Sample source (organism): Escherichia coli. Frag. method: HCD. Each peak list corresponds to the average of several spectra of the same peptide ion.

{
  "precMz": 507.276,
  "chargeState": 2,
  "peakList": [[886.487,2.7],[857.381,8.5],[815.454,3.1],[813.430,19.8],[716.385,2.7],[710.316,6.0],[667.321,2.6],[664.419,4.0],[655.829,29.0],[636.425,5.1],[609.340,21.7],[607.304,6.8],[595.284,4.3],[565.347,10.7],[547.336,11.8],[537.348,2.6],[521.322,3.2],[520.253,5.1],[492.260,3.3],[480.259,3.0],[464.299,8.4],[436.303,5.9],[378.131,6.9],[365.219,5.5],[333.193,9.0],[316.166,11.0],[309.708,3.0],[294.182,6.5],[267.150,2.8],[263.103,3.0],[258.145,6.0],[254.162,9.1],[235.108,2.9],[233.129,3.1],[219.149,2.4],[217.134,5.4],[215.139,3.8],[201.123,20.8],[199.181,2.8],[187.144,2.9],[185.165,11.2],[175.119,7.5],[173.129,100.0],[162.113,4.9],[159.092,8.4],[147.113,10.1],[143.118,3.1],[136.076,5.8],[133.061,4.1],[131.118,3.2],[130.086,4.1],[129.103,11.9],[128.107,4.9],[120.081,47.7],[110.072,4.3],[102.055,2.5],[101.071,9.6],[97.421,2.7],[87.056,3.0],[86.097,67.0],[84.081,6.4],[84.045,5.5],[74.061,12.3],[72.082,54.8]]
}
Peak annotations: a(2) at 173.13, immonium V at 72.08, immonium F at 120.08, y(5) at 609.34, b(2) at 201.12, y(7) at 813.43, a(1) at 74.06, y(1)-H2O at 129.10, int(PFA) at 316.17, y(1) at 147.11, y(2) at 294.18, immonium K-NH3 at 84.08, b(3) at 258.15, y(3) at 365.22, y(1)-NH3 at 130.09
Suggested sequence: TVGFPFAFK
Certainty: very strong
PTMs: none | Explained intensity: 50% | Organism: Escherichia coli | Order not fixed by the main ion series: T1-V2, P5-F6